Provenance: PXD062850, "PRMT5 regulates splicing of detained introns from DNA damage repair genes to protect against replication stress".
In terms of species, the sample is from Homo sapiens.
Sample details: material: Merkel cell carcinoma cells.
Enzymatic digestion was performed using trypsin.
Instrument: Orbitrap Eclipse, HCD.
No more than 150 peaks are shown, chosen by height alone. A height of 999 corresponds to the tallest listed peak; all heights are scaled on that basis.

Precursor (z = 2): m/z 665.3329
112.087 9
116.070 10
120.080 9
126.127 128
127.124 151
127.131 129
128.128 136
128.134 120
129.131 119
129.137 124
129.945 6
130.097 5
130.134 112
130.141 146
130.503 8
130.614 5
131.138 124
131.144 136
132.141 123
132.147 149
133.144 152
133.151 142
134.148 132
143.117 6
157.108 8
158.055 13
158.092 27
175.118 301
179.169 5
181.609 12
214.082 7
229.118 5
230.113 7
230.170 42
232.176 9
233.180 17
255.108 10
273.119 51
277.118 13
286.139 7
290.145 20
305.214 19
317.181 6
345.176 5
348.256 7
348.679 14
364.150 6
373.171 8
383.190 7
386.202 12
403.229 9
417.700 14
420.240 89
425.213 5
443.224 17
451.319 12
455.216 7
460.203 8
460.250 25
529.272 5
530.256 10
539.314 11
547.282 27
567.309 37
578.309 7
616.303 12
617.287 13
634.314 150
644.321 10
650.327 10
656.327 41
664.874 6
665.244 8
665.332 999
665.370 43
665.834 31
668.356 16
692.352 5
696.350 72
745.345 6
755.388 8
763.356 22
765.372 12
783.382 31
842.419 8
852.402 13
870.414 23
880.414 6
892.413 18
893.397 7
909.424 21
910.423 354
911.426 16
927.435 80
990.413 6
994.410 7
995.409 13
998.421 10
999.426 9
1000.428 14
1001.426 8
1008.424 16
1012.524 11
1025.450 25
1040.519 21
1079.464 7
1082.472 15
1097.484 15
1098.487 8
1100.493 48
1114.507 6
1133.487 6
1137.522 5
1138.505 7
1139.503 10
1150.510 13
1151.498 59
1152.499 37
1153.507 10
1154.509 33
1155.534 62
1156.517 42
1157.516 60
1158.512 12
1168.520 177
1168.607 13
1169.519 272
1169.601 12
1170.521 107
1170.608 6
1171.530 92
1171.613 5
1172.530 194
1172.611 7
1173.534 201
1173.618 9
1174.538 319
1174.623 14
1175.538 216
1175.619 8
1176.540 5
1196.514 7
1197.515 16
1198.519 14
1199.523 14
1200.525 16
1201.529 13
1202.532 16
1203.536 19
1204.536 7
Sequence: (tmtpro)-DFESSGLDR
Estimated probability: 99%
Close rivals: none
Elemental formula: C50[13C]7H89N13[15N]2O21; Monoisotopic mass: 1328.6533 Da; Precursor mass error: -1.5 ppm; Matched intensity: 64%; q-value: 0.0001; Taxon: Homo sapiens; Observed mass: 1328.651 Da
Annotation: [(175.118, "y1"), (290.145, "y2"), (403.229, "y3"), (460.250, "y4"), (547.282, "y5"), (634.314, "y6"), (763.356, "y7"), (910.423, "y8"), (420.240, "b1"), (567.309, "b2"), (696.350, "b3"), (783.382, "b4"), (870.414, "b5"), (927.435, "b6"), (1040.519, "b7"), (157.108, "y1-H2O"), (158.092, "y1-NH3"), (273.119, "y2-NH3"), (386.202, "y3-NH3"), (443.224, "y4-NH3"), (529.272, "y5-H2O"), (530.256, "y5-NH3"), (616.303, "y6-H2O"), (617.287, "y6-NH3"), (745.345, "y7-H2O"), (892.413, "y8-H2O"), (893.397, "y8-NH3"), (765.372, "b4-H2O"), (852.402, "b5-H2O"), (909.424, "b6-H2O"), (539.314, "a2"), (668.356, "a3"), (755.388, "a4"), (842.419, "a5"), (1012.524, "a7"), (656.327, "prec-H2O++"), (665.332, "prec++"), (229.118, "internal-LD"), (277.118, "internal-FE"), (286.139, "internal-GLD"), (345.176, "internal-SSGL"), (364.150, "internal-FES"), (373.171, "internal-SGLD"), (112.087, "imm R-NH3"), (120.080, "imm F"), (305.214, "cleaved tag"), (126.127, "reporter"), (127.124, "reporter"), (127.131, "reporter"), (128.128, "reporter"), (128.134, "reporter"), (129.131, "reporter"), (129.137, "reporter"), (130.134, "reporter"), (130.141, "reporter"), (131.138, "reporter"), (131.144, "reporter"), (132.141, "reporter"), (132.147, "reporter"), (133.144, "reporter"), (133.151, "reporter"), (134.148, "reporter"), (665.834, "prec++ isotope"), (911.426, "y8 isotope")]